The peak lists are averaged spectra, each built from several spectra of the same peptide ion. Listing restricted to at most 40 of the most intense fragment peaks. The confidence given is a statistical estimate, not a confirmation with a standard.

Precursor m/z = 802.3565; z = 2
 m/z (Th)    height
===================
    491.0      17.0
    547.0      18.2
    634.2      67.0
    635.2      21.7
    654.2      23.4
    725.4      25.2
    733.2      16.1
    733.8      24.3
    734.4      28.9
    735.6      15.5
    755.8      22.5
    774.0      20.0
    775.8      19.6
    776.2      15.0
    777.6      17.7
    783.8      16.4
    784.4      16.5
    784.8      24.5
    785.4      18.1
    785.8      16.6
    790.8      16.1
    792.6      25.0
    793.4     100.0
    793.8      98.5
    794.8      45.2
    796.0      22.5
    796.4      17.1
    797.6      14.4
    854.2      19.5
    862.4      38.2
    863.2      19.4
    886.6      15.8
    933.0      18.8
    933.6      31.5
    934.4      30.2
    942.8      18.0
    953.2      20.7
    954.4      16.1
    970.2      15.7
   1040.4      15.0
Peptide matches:
- QTMFYAEVSEENR (high)
Formula: C68H102N18O25S
Monoisotopic mass: 1602.6984 Da
Share of listed intensity explained: 30%
Bonds covered: 4 of 12
Explained peaks: 634.2 [y(5)] | 733.2 [y(6)] | 862.4 [y(7)] | 933.6 [y(8)] | 654.2 [b(5)-NH3] | 1040.4 [b(9)-NH3] | 793.4 [precursor-H2O++] | 635.2 [y(5) 13C]

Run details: The sample material stems from Danio rerio. Acquired with CID fragmentation. Expect fragment mass errors of up to 0.5 m/z.